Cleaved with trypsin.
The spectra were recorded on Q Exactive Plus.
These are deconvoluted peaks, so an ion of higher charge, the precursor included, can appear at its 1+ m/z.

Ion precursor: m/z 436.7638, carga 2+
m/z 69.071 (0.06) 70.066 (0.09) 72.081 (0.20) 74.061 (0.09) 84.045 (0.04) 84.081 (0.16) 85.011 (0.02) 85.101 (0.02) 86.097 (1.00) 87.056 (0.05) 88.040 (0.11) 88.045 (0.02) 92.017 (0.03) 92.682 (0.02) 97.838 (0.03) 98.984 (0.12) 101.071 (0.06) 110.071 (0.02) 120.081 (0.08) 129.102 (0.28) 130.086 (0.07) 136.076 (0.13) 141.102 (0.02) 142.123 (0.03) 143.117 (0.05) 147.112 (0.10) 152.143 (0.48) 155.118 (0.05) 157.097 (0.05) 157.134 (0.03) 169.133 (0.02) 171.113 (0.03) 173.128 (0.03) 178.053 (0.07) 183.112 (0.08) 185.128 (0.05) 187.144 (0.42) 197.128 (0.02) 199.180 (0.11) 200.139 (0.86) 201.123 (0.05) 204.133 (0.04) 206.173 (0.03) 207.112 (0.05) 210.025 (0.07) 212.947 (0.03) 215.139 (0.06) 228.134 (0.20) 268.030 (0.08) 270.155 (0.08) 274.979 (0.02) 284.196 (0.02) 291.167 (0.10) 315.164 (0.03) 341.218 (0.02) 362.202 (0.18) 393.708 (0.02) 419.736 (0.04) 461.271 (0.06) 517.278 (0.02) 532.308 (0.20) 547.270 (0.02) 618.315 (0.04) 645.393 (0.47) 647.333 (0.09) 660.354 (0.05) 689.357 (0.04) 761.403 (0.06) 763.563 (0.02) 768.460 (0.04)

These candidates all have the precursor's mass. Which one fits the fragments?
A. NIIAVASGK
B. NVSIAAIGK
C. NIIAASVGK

A fits best.

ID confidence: 99%
Annotated peaks:
  72.081 imm V
  84.081 imm K-17
  86.097 imm L/I
  87.056 a1
  129.102 y1-18
  130.086 y1-17
  143.117 internal AV-28
  147.112 y1
  157.134 internal IA-28
  171.113 internal AV
  185.128 internal IA
  200.139 a2
  204.133 y2
  228.134 b2
  284.196 internal IAV
  291.167 y3
  315.164 internal VASG
  341.218 b3
  362.202 y4
  461.271 y5
  532.308 y6
  645.393 y7